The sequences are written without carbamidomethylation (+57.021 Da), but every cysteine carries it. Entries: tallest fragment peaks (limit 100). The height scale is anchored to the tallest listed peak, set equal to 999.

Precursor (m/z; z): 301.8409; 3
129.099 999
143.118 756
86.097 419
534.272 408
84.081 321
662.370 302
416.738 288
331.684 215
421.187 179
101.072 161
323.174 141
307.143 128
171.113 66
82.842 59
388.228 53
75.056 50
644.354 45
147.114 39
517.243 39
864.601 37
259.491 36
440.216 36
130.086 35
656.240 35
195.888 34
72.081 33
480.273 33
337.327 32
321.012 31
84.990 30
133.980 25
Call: AGIKINCK 99%
Theoretical neutral mass: 902.5008 Da
Error: +0.1 ppm
Bond coverage: 7 of 7
Observed mass: 902.501 Da
Ion assignments: 84.081 imm(K-NH3), 86.097 imm(L/I), 101.072 a2, 130.086 y1-NH3, 143.118 GI-CO internal, 147.114 y1, 171.113 GI internal, 307.143 y2, 323.174 y5-NH3++, 331.684 y5++, 388.228 y6++, 416.738 y7++, 421.187 y3, 517.243 y4-NH3, 534.272 y4, 662.370 y5

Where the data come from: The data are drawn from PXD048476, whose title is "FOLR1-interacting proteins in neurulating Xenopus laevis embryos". The sample was taken from Xenopus laevis. The study asks how folate receptor 1 (FOLR1) acts during neural tube formation beyond its role in folate transport. FOLR1 was immunoprecipitated from lysates of neurulating Xenopus laevis embryos, and the co-precipitated proteins were identified by LC-MS/MS. Control immunoprecipitations used anti-GFP antibody or normal rabbit IgG. Protease: trypsin. Instrument of acquisition: Q Exactive.